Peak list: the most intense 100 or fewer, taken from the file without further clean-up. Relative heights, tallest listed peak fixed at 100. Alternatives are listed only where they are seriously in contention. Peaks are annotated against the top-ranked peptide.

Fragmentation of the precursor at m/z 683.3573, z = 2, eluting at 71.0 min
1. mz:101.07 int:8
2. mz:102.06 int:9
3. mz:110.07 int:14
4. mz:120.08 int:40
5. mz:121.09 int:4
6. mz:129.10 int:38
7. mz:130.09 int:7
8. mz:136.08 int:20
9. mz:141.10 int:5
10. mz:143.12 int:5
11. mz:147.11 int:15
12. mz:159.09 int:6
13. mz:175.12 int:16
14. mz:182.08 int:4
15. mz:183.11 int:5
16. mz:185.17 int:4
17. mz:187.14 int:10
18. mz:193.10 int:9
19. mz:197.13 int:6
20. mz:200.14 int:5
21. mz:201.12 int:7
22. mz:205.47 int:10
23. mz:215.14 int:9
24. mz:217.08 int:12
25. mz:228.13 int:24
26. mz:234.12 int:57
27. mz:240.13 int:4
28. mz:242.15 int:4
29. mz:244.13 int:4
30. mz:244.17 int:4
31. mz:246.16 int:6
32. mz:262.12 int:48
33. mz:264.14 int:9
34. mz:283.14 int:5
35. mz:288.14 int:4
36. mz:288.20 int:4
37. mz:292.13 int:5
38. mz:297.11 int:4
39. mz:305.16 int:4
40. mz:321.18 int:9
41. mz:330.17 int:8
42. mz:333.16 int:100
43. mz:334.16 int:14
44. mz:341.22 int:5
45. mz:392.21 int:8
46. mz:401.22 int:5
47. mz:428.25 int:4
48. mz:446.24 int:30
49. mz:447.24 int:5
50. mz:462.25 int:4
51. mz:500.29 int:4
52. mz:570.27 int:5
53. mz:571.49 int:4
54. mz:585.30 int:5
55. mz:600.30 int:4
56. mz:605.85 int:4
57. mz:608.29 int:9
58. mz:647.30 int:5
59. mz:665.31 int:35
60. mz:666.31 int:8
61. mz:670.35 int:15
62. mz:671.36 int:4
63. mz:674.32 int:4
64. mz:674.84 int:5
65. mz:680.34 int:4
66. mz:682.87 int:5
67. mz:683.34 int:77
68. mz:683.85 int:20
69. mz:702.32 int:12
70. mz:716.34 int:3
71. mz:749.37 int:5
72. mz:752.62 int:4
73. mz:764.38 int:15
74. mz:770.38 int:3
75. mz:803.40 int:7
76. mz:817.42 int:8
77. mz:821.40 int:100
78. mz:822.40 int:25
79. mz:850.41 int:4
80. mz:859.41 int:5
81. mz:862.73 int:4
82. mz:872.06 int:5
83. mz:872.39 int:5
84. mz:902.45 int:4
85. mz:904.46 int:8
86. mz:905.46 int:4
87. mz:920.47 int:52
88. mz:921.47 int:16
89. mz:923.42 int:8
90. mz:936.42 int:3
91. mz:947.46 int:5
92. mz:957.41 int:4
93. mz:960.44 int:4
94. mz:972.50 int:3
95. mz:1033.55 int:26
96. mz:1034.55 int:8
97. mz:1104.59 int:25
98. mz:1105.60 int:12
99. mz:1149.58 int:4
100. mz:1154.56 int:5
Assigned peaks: 147.11: y1 +K; 321.18: y3 +SS; 392.21: y4 +A; 608.29: y6 +SE; 665.31: y7 +G; 764.38: y8 +V; 821.40: y9 +G; 920.47: y10 +V; 1033.55: y11 +L; 1104.59: y12 +A; 262.12: b2 +[Carbamidomethyl]-GF; 333.16: b3 +A; 446.24: b4 +L; 129.10: y1-H2O; 130.09: y1-NH3; 647.30: y7-H2O; 803.40: y9-H2O; 234.12: a2; 305.16: a3; 674.84: precursor-NH3 2+; 217.08: int SE; 244.13: int VGS; 341.22: int ALVG; 102.06: immonium E; 120.08: immonium F; 121.09: immonium F isotope; 334.16: b3 isotope; 447.24: b4 isotope; 666.31: y7 isotope; 822.40: y9 isotope; 921.47: y10 isotope; 1034.55: y11 isotope
Best hit: [Carbamidomethyl]-GFALVGVGSEASSK (70%); else something else (30%)

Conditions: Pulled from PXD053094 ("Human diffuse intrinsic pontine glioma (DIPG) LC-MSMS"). Derived from Homo sapiens. Sample details: material: anti-Flag immunoprecipitate from whole-cell lysate; extract: Flag affinity pull-down, SDS-PAGE gel bands. enzyme=trypsin. Instrument and fragmentation method: Q Exactive HF, HCD.